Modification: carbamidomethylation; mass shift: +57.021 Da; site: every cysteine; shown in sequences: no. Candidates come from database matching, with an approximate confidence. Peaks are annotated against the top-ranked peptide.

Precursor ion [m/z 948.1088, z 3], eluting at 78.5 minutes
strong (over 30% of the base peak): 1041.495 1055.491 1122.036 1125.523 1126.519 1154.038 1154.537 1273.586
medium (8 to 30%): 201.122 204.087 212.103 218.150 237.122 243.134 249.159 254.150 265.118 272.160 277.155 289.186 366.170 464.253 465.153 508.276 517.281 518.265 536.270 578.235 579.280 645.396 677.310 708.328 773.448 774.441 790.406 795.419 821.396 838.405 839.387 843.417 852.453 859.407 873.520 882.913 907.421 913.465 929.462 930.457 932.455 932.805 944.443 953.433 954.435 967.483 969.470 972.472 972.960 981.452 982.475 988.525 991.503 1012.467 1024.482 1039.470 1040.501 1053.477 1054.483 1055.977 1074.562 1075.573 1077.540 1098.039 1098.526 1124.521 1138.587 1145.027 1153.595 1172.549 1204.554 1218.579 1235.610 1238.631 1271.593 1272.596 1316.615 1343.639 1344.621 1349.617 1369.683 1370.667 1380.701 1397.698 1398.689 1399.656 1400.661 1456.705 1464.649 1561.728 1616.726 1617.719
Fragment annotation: b3-H2O 254.150, b3 272.160, y4 464.253, a5 508.276, b5-H2O 518.265, b5 536.270, y5 579.280, y6 708.328, y7 821.396, y17^2 1012.467, y9 1055.491, y18^2 1055.977, y20-CH4SO^2 1122.036, y20-H2O^2 1145.027, y20^2 1154.038, y20^2 M+1 1154.537, y21^2 1204.554, y10 1218.579, y11 1349.617, y12 1464.649
Candidate peptides:
1) GITYTPVSSTNEKDMYSFLEDM[Oxidation]GLK | high
PTMs: oxidation on M22
Share of listed intensity explained: 27%
Bonds covered: 13 of 24
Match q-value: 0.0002
Species: Homo sapiens
Measured neutral mass: 2841.305 Da
Cleavage: one end was not made by the enzyme
Order taken from the database: G1-T3, P6-V7, S9-K13, S17-F18, M22-K25

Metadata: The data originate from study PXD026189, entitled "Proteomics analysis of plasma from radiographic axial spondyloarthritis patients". Sampled organism(s): Homo sapiens. Recorded for this sample: material: depleted plasma; treatment: adalimumab; clinical group: axial spondyloarthritis, non-responder. enzyme=trypsin. Instrument for these spectra: Q Exactive HF.